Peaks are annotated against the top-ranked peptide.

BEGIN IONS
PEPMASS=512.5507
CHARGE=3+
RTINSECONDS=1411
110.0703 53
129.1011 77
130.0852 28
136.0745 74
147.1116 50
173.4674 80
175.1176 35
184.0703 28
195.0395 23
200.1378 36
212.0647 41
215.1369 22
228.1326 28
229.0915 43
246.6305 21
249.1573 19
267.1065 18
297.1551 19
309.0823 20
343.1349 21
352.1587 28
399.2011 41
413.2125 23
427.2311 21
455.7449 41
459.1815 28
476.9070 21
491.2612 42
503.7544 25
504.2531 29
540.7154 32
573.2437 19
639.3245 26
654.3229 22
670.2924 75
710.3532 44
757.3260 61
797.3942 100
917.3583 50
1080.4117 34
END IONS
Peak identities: [(147.1116, "y1"), (413.2125, "y3"), (573.2437, "y4"), (670.2924, "y5"), (757.3260, "y6"), (917.3583, "y7"), (459.1815, "y7++"), (1080.4117, "y8"), (540.7154, "y8++"), (229.0915, "b2"), (343.1349, "b3"), (129.1011, "y1-H2O"), (130.0852, "y1-NH3"), (212.0647, "b2-NH3"), (200.1378, "NI-CO internal"), (228.1326, "NI internal"), (267.1065, "HE internal"), (110.0703, "immonium H"), (136.0745, "immonium Y")]
ID: NNNIYC(cam)SPC(cam)HEK
Certainty: secure
Chemical formula: C62H94N20O22S2
Precursor error: +0.6 ppm
Share of listed intensity explained: 53%
Backbone bonds with an ion: 9 of 11
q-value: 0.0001
Observed mass: 1534.630 Da
Stretches of unproven order: H10-E11

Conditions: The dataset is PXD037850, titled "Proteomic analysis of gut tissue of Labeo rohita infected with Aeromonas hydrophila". The sample was prepared from Labeo rohita. Experimental condition: material: intestine tissue; treatment: vehicle (PBS injection); time: 48 hours post infection. The peptides come from proteins digested with trypsin. Instrument: Orbitrap Fusion; fragmentation: HCD.